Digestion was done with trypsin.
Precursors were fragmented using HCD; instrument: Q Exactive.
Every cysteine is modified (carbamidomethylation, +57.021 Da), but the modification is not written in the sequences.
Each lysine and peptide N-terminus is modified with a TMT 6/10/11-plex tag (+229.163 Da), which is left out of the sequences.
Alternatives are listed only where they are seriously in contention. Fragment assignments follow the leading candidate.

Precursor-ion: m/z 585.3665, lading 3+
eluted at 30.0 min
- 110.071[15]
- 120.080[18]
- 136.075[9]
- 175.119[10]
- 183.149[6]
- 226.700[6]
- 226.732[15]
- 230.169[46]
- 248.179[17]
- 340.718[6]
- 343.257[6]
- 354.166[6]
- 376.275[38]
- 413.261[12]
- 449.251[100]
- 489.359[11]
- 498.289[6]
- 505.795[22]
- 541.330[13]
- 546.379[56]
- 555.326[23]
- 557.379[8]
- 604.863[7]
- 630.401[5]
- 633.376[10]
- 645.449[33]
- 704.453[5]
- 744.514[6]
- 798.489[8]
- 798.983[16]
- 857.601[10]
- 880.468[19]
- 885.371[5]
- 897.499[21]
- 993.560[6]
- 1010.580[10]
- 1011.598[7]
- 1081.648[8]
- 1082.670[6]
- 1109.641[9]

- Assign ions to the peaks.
  tag ion 230.17 | y_1 376.28 | b_6(2+) 449.25 | y_2 489.36 | b_2-NH3 498.29 | b_7(2+) 505.80 | y_3 546.38 | b_8(2+) 555.33 | b_9(2+) 604.86 | b_10(2+) 633.38 | y_4 645.45 | y_5 744.51 | y_6 857.60 | b_6-NH3 880.47 | b_6 897.50 | b_7-NH3 993.56 | b_7 1010.58 | b_7+i 1011.60 | a_8 1081.65 | b_8 1109.64

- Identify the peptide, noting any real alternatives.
  1. ERPIGDLVVGLK (very high)

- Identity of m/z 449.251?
  Identity of m/z 449.251: b_6(2+) - the first 6 residues (ERPIGD), charge 2+.